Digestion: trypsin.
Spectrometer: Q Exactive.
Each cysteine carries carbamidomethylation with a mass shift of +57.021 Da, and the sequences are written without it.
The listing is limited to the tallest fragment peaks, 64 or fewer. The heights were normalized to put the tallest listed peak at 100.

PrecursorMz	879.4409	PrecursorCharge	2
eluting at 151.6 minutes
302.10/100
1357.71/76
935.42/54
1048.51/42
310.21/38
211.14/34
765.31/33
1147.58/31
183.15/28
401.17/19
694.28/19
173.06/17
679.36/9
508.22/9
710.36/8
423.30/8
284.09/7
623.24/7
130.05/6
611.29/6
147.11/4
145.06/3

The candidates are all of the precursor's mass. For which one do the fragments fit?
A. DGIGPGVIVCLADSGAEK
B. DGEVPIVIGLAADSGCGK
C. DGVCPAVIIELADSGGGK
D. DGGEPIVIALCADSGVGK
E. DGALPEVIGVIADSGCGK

B fits best.

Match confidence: 0.99
Ion assignments:
145.06 → a2
147.11 → y1
173.06 → b2
183.15 → PI-CO internal
211.14 → PI internal
284.09 → b3-H2O
302.10 → b3
310.21 → VPI internal
401.17 → b4
423.30 → PIVI internal
508.22 → y5
623.24 → y6
679.36 → y14++
694.28 → y7
765.31 → y8
935.42 → y10
1048.51 → y11
1147.58 → y12
1357.71 → y14